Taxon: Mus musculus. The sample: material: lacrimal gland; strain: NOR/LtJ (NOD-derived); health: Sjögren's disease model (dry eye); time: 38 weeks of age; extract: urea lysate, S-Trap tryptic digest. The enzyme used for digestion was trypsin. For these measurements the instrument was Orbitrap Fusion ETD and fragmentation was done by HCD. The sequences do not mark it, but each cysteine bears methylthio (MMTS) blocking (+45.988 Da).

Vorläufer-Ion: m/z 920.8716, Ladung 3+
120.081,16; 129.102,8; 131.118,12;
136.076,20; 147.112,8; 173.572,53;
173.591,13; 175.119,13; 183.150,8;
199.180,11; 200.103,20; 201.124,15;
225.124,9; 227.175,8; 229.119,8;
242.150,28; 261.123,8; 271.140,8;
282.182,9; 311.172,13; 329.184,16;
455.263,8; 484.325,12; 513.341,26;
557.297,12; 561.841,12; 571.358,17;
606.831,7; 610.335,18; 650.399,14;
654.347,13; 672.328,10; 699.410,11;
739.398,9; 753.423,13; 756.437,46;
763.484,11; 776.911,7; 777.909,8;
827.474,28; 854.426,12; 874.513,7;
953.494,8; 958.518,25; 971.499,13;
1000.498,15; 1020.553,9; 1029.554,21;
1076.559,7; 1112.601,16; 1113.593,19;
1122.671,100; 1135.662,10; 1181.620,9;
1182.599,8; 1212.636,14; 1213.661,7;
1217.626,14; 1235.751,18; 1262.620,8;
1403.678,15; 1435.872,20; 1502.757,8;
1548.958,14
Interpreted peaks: 147.112 y1 | 513.341 y5 | 650.399 y6 | 763.484 y7 | 1122.671 y10 | 561.841 y10²⁺ | 1235.751 y11 | 1435.872 y13 | 1548.958 y14 | 242.150 b2 | 329.184 b3 | 1000.498 b9 | 1113.593 b10 | 129.102 y1-H2O | 201.124 y2-NH3 | 225.124 b2-NH3 | 311.172 b3-H2O | 739.398 b7-H2O | 610.335 PYVLH internal | 136.076 imm Y
Putative peptide: LQSLVESQDLVISLLPYVLHPVVAK, secure, 99%
Modified residues: none
Molecular formula: C129H214N30O36
Precursor error: +3.4 ppm
Cleavages seen: 12 of 24
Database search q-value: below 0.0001
Protein match: Alpha-aminoadipic semialdehyde synthase, mitochondrial (Aass, Q99K67)
Protein positions: 540-564
Neutral mass: 2759.593 Da
Apparently also in the isolation window: AQAALQAVNSVQSGNLALAASAAAVDAGMAMAGQSPVLR, 4+, precursor 920.98. Ions: 175.119 y1 | 200.103 b2 | 271.140 b3 | 455.263 b5 | 484.325 y4 | 571.358 y5 | 753.423 b8 | 756.437 y7 | 827.474 y8 | 958.518 y9 | 1029.554 y10 | 1403.678 y14 | 1502.757 y15